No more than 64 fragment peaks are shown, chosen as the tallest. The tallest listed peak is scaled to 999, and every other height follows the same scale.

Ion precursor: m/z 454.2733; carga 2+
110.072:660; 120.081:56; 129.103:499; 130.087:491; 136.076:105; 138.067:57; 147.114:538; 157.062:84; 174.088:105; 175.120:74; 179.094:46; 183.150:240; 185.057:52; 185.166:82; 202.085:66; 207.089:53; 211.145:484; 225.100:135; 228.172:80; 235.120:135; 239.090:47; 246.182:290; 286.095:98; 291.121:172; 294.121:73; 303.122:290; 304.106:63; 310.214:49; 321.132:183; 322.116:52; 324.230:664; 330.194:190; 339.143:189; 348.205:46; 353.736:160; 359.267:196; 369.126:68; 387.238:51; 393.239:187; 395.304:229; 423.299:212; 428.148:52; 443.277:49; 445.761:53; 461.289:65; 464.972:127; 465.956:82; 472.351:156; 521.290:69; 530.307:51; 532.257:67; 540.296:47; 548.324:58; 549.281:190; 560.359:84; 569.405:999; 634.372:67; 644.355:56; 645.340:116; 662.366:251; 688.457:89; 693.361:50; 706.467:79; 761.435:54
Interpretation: NSHPLLVK - 0.99
Intensity explained: 73%; Bonds covered: 6 of 7; Neutral mass: 906.532 Da; Residues whose order the peaks leave open: N1-S2
Explained peaks: 147.114 = y(1), 246.182 = y(2), 359.267 = y(3), 472.351 = y(4), 569.405 = y(5), 706.467 = y(6), 353.736 = y(6)^2+, 202.085 = b(2), 339.143 = b(3), 549.281 = b(5), 662.366 = b(6), 761.435 = b(7), 129.103 = y(1)-H2O, 130.087 = y(1)-NH3, 228.172 = y(2)-H2O, 185.057 = b(2)-NH3, 321.132 = b(3)-H2O, 322.116 = b(3)-NH3, 532.257 = b(5)-NH3, 644.355 = b(6)-H2O, 645.340 = b(6)-NH3, 174.088 = a(2), 634.372 = a(6), 445.761 = prec-NH3^2+, 183.150 = int. PL-CO, 207.089 = int. SH-H2O, 211.145 = int. PL, 225.100 = int. SH, 235.120 = int. HP, 324.230 = int. PLL, 348.205 = int. HPL, 423.299 = int. PLLV, 461.289 = int. HPLL, 110.072 = Imm-H

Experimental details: Taxon: Homo sapiens. Fragmentation: HCD.